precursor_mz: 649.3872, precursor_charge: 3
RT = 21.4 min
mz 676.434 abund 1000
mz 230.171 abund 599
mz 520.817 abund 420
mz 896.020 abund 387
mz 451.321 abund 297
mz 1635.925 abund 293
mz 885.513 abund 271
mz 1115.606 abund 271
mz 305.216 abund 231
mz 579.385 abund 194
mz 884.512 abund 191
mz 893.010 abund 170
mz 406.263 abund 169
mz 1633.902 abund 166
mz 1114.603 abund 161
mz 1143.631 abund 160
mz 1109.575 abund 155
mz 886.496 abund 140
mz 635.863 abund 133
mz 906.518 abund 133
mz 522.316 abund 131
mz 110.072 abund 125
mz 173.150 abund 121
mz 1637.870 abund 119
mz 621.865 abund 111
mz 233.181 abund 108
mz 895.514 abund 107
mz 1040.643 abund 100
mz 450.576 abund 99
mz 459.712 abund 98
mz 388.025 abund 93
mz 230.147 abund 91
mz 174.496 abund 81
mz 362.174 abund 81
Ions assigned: 451.321 = y1; 579.385 = y2; 676.434 = y3; 906.518 = y5; 406.263 = b1; 520.817 = b4^2+; 635.863 = b6^2+; 305.216 = whole tag
Peptide call: (tmtpro)-TK(tmtpro)SDTEPQK(tmtpro) (prob. 99%)
PTMs: a TMTpro tag on the N-terminus, a TMTpro tag on K2 and a TMTpro tag on K9 | Calculated monoisotopic mass: 1945.1302 Da | Mass error: +4.9 ppm | Share of listed intensity explained: 37% | Protein match: EH domain-binding protein 1 (Ehbp1, Q69ZW3) | Protein positions: 657-665 | Measured neutral mass: 1945.140 Da | Order not fixed by the main ion series: K2-D4, T5-E6

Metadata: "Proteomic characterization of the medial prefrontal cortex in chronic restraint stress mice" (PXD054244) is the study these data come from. Source organism: Mus musculus. Chronic restraint stress was used to model depression in mice, and proteins of the medial prefrontal cortex were compared between stressed and control mice by TMT-labelled quantitative proteomics. Differential proteins were analysed for functional enrichment, pointing to synaptic function, autophagy and Wnt2b/beta-catenin signalling. Conditions of this sample: material: medial prefrontal cortex. Proteins were subjected to digestion with trypsin. MS used: Orbitrap Fusion Lumos.